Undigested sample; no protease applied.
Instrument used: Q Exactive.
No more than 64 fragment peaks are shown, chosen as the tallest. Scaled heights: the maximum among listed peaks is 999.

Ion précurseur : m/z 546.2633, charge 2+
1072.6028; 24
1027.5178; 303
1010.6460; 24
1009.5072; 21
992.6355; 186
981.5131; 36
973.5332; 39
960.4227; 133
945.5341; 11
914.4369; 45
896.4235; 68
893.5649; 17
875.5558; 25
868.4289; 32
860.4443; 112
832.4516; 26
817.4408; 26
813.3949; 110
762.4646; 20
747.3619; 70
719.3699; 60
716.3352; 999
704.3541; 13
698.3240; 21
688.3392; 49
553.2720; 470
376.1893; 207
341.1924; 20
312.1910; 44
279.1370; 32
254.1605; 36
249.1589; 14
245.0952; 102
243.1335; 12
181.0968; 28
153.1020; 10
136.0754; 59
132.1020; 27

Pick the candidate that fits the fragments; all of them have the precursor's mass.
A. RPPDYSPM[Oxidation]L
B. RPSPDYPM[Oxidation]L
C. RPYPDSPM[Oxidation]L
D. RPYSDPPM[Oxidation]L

Choice B, RPSPDYPM[Oxidation]L.

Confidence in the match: 0.99
Peak identities:
- 132.1020: y1
- 136.0754: Y immonium
- 245.0952: internal PM[Oxidation]
- 254.1605: b2
- 279.1370: y2
- 312.1910: y3-CH4SO
- 341.1924: b3
- 376.1893: y3
- 553.2720: b5
- 688.3392: a6
- 698.3240: b6-H2O
- 716.3352: b6
- 813.3949: b7
- 896.4235: b8-CH4SO
- 960.4227: b8